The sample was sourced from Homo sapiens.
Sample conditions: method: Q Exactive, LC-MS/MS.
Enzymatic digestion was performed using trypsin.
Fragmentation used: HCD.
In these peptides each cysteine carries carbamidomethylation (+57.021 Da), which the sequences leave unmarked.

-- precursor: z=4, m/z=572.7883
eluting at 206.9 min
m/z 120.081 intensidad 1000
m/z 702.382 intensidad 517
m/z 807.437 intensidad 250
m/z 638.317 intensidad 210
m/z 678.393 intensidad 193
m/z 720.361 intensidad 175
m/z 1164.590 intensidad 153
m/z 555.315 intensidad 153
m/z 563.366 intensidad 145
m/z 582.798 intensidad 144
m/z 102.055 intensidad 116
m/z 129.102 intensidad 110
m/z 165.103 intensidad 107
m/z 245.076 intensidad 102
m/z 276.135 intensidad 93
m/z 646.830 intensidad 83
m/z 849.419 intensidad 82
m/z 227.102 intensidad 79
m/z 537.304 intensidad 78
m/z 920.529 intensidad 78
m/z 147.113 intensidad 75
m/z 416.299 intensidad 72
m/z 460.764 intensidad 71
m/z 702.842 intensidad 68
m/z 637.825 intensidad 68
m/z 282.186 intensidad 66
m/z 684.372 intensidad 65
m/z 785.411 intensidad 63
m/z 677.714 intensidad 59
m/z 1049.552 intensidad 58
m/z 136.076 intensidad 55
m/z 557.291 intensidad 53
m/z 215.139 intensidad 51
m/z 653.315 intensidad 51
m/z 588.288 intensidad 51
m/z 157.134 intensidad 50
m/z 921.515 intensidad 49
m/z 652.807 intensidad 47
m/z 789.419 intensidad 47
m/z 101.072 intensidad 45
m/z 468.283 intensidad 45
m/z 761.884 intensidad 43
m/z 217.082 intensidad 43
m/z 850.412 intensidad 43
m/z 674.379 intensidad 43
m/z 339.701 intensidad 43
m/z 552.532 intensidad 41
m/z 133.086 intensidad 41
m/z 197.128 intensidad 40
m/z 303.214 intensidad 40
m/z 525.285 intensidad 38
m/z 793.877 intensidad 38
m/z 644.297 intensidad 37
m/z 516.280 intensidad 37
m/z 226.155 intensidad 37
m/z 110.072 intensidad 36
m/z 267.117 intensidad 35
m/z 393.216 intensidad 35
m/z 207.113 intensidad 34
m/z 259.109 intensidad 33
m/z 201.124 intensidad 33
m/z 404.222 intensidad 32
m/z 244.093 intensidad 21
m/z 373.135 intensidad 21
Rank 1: KPEISFM[Oxidation]FQDEIEDFLRK
Match confidence: 99%
Mods: oxidation on M7
Molecular formula: C104H158N24O32S
Intensity explained: 80%
Species: Homo sapiens
Observed mass: 2287.124 Da
Identified fragments:
m/z 120.081: immonium F
m/z 702.382: b6
m/z 807.437: y6
m/z 638.317: y10-NH3++
m/z 678.393: y5
m/z 720.361: y11++
m/z 1164.590: y9
m/z 555.315: b5
m/z 563.366: y4
m/z 582.798: y9++
m/z 102.055: immonium E
m/z 129.102: y1-H2O
m/z 245.076: DE internal
m/z 276.135: FQ internal
m/z 646.830: y10++
m/z 849.419: b7
m/z 227.102: PE internal
m/z 537.304: b5-H2O
m/z 920.529: y7
m/z 147.113: y1
m/z 416.299: y3
m/z 460.764: y7++
m/z 637.825: y10-H2O++
m/z 282.186: y4++
m/z 684.372: b6-H2O
m/z 789.419: y6-H2O
m/z 101.072: immonium Q
m/z 468.283: b4
m/z 761.884: y12-CH4SO++
m/z 217.082: DE-CO internal
m/z 339.701: y5++
m/z 303.214: y2
m/z 525.285: y8++
m/z 793.877: y12++
m/z 516.280: y8-H2O++
m/z 226.155: b2
m/z 201.124: IS internal
m/z 404.222: y6++
m/z 244.093: QD internal
m/z 373.135: QDE internal